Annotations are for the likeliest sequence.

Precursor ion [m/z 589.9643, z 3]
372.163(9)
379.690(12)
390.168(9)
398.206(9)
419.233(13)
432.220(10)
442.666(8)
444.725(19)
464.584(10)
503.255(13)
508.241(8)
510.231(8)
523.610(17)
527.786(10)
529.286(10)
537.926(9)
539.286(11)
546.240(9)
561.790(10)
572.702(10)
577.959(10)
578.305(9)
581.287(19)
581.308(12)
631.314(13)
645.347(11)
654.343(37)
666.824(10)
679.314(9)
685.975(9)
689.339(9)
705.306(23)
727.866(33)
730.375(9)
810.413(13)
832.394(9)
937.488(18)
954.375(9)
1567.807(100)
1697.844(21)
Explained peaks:
581.29 y5
937.49 y8
654.34 y11 2+
727.87 y12 2+
1567.81 y13
581.31 y10-NH3 2+
645.35 y11-H2O 2+
666.82 b11-H2O 2+
390.17 internal-EIM[+15.9949]
Peptide call: AEIM[+15.9949]EQIKEVYAEAK 90%
PTMs: oxidation on M4
Elemental formula: C77H126N18O27S
Precursor mass error: -2.8 ppm
Intensity explained: 41%
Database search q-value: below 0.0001
Source protein: UPF0335 protein CCNA_03428 (CCNA_03428, B8H4R9)
Position in protein: 35-49
Measured neutral mass: 1766.871 Da

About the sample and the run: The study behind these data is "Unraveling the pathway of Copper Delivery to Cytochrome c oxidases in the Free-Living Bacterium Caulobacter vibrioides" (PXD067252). Sampled organism(s): Caulobacter vibrioides NA1000. Sample details: strain: NA1000; material: whole cells. The protease used was trypsin. The mass spectrometer was timsTOF Pro.